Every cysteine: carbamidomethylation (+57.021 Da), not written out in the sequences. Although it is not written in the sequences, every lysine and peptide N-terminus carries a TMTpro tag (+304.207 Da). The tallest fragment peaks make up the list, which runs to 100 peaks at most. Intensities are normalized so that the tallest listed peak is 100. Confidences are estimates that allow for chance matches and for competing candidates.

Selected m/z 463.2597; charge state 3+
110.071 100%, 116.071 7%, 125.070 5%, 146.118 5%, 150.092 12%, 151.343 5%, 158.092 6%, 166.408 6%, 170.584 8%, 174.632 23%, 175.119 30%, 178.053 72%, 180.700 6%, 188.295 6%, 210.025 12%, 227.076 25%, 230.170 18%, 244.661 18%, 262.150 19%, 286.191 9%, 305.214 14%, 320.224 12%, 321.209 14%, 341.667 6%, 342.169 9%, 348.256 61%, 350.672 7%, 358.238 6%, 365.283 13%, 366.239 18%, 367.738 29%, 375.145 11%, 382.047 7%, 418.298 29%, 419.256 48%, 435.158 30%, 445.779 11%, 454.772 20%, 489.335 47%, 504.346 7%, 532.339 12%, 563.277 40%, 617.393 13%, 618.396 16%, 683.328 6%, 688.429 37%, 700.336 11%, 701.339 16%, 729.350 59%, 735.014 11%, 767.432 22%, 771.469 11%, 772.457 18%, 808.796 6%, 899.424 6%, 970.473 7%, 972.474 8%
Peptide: LAQAHTAESR
Estimated confidence: very high
Next best: -
Monoisotopic mass: 1386.7540 Da | Explained intensity: 34% | Cleavages seen: 7 of 9
Explained peaks: {"imm(H)": 110.071, "y1-17": 158.092, "y1": 175.119, "y2": 262.150, "intact tag": 305.214, "y6-18^2": 341.667, "y6^2": 350.672, "b1": 418.298, "b2": 489.335, "y5": 563.277, "b3": 617.393, "b4": 688.429, "y6": 700.336, "y8": 899.424, "y9": 970.473}

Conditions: enzyme=trypsin. Measurements were performed with Orbitrap Exploris 480 as the instrument. Fragments with a clear isotope pattern were recalculated as singly charged ions.